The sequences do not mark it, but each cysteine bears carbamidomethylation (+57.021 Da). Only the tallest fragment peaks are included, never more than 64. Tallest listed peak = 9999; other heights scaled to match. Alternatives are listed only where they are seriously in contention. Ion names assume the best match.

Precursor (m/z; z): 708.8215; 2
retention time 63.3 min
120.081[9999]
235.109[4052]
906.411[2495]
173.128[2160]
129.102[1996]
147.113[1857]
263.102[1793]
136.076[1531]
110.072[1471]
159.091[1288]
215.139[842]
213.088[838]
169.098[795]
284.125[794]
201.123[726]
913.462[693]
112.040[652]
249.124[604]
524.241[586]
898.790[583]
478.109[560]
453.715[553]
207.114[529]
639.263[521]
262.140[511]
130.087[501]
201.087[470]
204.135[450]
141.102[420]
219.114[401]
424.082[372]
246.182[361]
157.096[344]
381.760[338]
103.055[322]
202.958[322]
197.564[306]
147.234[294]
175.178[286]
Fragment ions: [(120.081, "imm F"), (235.109, "a2"), (906.411, "y8"), (129.102, "y1-18"), (147.113, "y1"), (263.102, "b2"), (169.098, "internal-PA"), (249.124, "internal-FT"), (524.241, "y4"), (453.715, "y8^2"), (639.263, "y5"), (262.140, "y2"), (130.087, "y1-17"), (141.102, "internal-PA-28")]
Candidate peptides:
- DFFTPAVDFDDK (99%)
Modifications: none; Molecular formula: C66H89N13O22; Mass error: +2.8 ppm; Intensity explained: 61%; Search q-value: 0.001; Order not shown by the fragments: D1-F2, F3-T4, P5-V7, F9-D10

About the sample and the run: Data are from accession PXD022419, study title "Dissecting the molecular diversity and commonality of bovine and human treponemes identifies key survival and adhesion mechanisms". The sample: organism: Treponema pedis; material: cell pellet. Digestion of the proteins employed trypsin. Instrument: Q Exactive.